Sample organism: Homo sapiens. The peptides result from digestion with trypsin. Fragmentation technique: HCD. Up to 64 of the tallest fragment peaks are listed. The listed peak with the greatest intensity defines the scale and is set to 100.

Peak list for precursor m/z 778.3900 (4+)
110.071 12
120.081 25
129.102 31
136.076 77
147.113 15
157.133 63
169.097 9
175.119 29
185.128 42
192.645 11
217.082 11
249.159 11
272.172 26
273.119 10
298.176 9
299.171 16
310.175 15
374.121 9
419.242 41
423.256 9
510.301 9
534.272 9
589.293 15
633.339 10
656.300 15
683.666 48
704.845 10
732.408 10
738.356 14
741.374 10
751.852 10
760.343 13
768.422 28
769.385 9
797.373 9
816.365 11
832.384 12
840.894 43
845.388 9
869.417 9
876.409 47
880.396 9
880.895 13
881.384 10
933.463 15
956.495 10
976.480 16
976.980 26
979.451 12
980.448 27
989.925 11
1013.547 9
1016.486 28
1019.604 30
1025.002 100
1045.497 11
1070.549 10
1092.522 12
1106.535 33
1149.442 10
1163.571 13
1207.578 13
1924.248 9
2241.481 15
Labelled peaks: y1 = 175.119, y3 = 419.242, y4 = 534.272, y5 = 633.339, y6 = 732.408, y8 = 956.495, y9 = 1070.549, y10 = 1207.578, y12 2+ = 704.845, y14 2+ = 797.373, y15 2+ = 840.894, y16 2+ = 876.409, y18 2+ = 976.480, y19 2+ = 1025.002, y19 3+ = 683.666, y20 2+ = 1106.535, b2 = 185.128, y15-NH3 2+ = 832.384, y19-NH3 2+ = 1016.486, b7-NH3 = 656.300, b8-NH3 = 769.385, a2 = 157.133, TD internal = 217.082, SNA internal = 273.119, PSL internal = 298.176, NAI internal = 299.171, imm. H = 110.071, imm. Y = 136.076, y18 2+ M+1 = 976.980
Likeliest peptide: ALTDSNAILYPSLASNASNHNSHVVDMLR
ID confidence: confident, 99%
PTMs: none; Formula: C132H212N40O45S; Precursor mass error: +1.9 ppm; Explained intensity: 61%; Protein: Host cell factor 2 (HCFC2, Q9Y5Z7); Protein's organism: Homo sapiens; Observed mass: 3109.531 Da; Order taken from the database: A1-L2, T3-L9, S12-L13, N16-A17, S18-N19, S22-H23, M27-L28